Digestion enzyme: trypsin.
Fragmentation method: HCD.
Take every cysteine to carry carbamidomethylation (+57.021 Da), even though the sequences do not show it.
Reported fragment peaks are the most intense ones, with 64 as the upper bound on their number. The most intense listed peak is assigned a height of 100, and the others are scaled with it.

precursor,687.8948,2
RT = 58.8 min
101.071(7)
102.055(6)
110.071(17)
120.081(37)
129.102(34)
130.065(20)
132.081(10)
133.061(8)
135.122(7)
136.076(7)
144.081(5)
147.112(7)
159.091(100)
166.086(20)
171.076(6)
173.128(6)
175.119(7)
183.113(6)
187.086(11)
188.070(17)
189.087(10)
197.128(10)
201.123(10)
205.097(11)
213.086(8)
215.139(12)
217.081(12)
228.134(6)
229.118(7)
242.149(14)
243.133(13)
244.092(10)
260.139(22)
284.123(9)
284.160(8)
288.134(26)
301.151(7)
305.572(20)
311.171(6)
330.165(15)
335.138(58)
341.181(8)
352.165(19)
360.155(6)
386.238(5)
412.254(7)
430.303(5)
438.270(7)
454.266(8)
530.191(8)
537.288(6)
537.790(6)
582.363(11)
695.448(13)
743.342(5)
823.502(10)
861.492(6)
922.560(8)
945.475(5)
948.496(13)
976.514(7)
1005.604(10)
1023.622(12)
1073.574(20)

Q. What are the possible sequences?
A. LKGSPVIQVTWF
Probability: 99%
Other possibilities: none found

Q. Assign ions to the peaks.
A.
- imm(Q), 101.071
- imm(F), 120.081
- imm(W), 159.091
- y1, 166.086
- SPV internal, 284.160
- GSPV internal, 341.181
- y2, 352.165
- b4, 386.238
- b8^2+, 412.254
- PVIQ internal, 438.270
- b6, 582.363
- b7, 695.448
- b8, 823.502
- b9, 922.560
- b10-H2O, 1005.604
- b10, 1023.622

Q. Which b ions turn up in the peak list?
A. b4, b6, b7, b8, b9 and b10.

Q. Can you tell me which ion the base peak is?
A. Identity of m/z 159.091: imm(W) - the immonium ion of tryptophan.